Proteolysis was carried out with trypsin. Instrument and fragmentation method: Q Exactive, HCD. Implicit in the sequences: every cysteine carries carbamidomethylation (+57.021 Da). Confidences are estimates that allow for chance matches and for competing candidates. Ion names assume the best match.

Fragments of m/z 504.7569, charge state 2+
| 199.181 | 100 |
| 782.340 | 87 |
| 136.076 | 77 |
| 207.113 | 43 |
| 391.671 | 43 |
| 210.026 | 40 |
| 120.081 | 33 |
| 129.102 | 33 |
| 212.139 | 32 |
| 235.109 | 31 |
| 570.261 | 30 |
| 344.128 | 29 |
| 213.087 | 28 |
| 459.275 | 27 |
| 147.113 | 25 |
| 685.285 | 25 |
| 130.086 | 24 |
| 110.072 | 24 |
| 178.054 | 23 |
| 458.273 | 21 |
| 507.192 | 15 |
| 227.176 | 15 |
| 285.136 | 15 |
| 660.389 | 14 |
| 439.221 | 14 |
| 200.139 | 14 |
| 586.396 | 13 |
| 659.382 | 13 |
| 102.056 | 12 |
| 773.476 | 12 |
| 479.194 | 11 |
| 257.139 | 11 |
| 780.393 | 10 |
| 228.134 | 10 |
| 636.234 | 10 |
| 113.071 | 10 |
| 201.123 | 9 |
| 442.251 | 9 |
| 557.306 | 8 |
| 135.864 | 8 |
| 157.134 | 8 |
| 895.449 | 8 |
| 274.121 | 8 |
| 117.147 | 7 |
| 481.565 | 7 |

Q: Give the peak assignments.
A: 147.113: y1, 439.221: y3, 570.261: y4, 685.285: y5, 782.340: y6, 391.671: y6²⁺, 227.176: b2, 129.102: y1-H2O, 130.086: y1-NH3, 199.181: a2, 213.087: int. PD, 344.128: int. PDM, 507.192: int. PDMY, 636.234: int. PDMYE, 102.056: immonium E, 136.076: immonium Y

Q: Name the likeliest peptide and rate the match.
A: IIPDMYEK
Chance of being right: 0.98

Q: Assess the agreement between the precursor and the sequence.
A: Referenced to the computed m/z of 504.7572, the error is -0.5 ppm.